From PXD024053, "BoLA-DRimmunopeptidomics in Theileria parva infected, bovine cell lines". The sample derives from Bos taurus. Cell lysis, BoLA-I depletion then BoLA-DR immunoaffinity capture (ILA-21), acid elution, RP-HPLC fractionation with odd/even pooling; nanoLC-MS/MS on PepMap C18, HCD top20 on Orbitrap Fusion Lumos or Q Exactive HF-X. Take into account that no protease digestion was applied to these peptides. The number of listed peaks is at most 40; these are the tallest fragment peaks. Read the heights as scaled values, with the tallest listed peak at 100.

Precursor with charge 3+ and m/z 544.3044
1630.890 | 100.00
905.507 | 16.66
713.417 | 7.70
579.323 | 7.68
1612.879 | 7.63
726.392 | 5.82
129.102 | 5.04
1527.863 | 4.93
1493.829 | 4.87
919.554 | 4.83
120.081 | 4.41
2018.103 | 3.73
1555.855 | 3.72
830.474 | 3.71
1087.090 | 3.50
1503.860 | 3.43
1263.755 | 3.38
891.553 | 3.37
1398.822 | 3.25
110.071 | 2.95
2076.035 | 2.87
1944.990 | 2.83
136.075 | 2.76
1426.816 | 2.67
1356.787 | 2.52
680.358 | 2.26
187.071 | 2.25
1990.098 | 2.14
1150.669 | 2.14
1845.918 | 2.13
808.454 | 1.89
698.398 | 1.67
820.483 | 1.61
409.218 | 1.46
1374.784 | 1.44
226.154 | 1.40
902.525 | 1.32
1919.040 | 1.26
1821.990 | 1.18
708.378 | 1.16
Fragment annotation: 680.358 is y6+, 808.454 is y7+, 905.507 is y8+, 1493.829 is y14+, 409.218 is b4+, 579.323 is b6+, 726.392 is b7+, 1150.669 is b11+, 1263.755 is b12+, 1426.816 is b13+, 1555.855 is b14+, 187.071 is y2-H2O+, 708.378 is b7-H2O+, 698.398 is a7+, 1398.822 is a13+, 1527.863 is a14+, 1630.890 is precursor+, 110.071 is imm. H, 120.081 is imm. F, 136.075 is imm. Y
Interpretation: HGTILGFPKAKIYEG (confidence 99%)
Molecular formula: C77H119N19O20
Theoretical neutral mass: 1629.8879 Da
Mass error: +2.1 ppm
Cleavages seen: 10 of 14
Protein match: Glutamate dehydrogenase 1, mitochondrial (GLUD1, P00366)
Residues: 355-369
Observed mass: 1629.891 Da
Residues whose order the peaks leave open: G2-I4, L5-G6, A10-K11